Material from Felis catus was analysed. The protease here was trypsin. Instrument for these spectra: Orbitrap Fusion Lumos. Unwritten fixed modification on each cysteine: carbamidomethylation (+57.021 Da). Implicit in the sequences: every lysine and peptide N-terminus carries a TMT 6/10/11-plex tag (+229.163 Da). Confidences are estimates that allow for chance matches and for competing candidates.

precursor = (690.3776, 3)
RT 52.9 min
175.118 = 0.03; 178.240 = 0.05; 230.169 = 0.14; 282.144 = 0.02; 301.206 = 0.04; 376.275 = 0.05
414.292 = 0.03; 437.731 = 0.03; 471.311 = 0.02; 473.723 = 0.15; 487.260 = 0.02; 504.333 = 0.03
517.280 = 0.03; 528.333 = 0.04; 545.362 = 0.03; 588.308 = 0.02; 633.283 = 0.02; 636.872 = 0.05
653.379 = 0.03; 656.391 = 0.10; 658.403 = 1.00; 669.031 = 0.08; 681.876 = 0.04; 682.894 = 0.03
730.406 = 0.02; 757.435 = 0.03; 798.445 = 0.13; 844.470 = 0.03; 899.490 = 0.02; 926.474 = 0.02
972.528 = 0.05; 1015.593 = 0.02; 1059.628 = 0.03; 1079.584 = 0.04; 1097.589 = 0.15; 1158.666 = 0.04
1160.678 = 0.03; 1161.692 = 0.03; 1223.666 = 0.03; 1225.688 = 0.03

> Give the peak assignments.
175.118 is y(1) | 487.260 is y(4) | 588.308 is y(5) | 798.445 is y(7) | 899.490 is y(8) | 1097.589 is y(10) | 414.292 is b(2) | 471.311 is b(3) | 528.333 is b(4) | 656.391 is b(5) | 757.435 is b(6) | 844.470 is b(7) | 972.528 is b(8) | 1079.584 is y(10)-H2O | 230.169 is whole tag

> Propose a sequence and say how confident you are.
LAGGQTSQPTTPLTSPQR (prob. 99%)

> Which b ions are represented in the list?
b2, b3, b4, b5, b6, b7 and b8.